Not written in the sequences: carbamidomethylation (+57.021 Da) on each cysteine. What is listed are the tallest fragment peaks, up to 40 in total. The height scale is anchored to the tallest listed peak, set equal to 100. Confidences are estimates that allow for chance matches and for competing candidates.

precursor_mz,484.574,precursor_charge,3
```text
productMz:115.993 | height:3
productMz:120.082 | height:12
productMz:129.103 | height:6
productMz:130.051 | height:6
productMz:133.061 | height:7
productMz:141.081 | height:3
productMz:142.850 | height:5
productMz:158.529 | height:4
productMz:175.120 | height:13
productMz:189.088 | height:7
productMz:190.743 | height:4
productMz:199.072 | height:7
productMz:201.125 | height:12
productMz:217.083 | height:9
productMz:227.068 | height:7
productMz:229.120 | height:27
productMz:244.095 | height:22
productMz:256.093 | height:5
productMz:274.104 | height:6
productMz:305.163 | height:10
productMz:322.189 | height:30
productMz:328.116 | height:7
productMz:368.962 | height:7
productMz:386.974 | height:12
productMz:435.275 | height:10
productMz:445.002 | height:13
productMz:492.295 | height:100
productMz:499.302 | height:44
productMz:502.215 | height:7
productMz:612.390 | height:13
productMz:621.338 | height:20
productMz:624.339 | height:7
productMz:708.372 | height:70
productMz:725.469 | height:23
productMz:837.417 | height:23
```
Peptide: VEESGLESEGIFR [99%]
Formula: C62H98N16O24
Calculated mass: 1450.6940 Da
Matched intensity: 66%
Cleavages seen: 9 of 12
Taxon: Homo sapiens
Order taken from the database: V1-E2, E3-G5
Annotation: {"y4+": 492.295, "y6+": 708.372, "y2+": 322.189, "b2+": 229.120, "y7+": 837.417, "y5+": 621.338, "y1+": 175.120, "immonium F": 120.082, "a2+": 201.125, "y2-NH3+": 305.163, "y3+": 435.275, "int. ES": 217.083, "int. ES-H2O": 199.072, "b5+": 502.215, "int. ES-CO": 189.088, "int. ESG": 274.104, "int. ESG-H2O": 256.093}

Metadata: The sample was sourced from Homo sapiens. The proteins underwent trypsin digestion. The spectra were recorded with HCD fragmentation.